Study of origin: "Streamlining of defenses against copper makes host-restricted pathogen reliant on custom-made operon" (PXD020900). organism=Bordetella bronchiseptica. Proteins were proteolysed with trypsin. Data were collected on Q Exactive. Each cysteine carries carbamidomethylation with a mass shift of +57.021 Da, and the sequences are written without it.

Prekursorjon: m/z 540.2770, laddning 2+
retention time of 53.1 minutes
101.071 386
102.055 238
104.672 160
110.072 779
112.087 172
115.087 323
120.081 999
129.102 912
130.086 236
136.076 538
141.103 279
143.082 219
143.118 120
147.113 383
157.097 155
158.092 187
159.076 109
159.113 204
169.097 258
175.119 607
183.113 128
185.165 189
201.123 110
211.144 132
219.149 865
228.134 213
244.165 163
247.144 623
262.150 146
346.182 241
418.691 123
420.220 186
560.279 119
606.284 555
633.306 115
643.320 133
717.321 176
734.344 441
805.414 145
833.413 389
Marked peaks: y1 = 175.119; y2 = 262.150; y4 = 420.220; y6 = 606.284; y7 = 734.344; y8 = 833.413; b2 = 247.144; y1-NH3 = 158.092; y7-NH3 = 717.321; a2 = 219.149; AS internal = 159.076; VQ internal = 228.134; imm Q = 101.071; imm E = 102.055; imm R-NH3 = 112.087; imm F = 120.081
ID: VFVQGEASSR 99%
Modified residues: none
Formula: C46H74N14O16
Calculated mass: 1078.5407 Da
Mass error: -1.2 ppm
Bond coverage: 6 of 9
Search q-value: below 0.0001
Protein: Efflux pump membrane transporter (L490_2327, A0ABR4REM3)
Location: 770-779
Taxon: Bordetella bronchiseptica
Residues whose order the peaks leave open: V1-F2, G5-E6, A7-S8